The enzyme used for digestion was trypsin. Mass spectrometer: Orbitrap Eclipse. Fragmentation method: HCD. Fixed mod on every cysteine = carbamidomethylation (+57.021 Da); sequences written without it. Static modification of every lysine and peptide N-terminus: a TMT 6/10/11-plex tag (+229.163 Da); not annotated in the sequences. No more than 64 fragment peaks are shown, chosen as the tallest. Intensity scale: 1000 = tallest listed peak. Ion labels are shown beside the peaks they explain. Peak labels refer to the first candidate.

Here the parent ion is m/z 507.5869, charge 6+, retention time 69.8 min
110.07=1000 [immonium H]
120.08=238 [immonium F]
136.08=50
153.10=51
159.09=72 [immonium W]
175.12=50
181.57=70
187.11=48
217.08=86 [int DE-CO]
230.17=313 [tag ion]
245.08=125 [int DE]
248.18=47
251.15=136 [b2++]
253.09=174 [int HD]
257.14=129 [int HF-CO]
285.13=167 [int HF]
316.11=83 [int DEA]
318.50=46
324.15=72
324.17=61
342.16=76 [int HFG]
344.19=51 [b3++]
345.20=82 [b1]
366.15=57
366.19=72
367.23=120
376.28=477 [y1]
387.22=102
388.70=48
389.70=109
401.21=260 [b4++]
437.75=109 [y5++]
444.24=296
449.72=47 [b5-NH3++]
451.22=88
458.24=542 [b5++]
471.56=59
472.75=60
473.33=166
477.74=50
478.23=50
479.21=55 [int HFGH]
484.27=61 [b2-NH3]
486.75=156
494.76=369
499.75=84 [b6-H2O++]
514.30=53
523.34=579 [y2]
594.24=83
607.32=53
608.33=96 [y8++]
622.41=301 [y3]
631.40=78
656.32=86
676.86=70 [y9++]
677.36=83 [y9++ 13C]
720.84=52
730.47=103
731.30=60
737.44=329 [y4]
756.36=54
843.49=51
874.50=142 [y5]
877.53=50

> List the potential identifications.
#1 DRWNNTPM[Oxidation]DEALHFGHHDVFK, probability 99%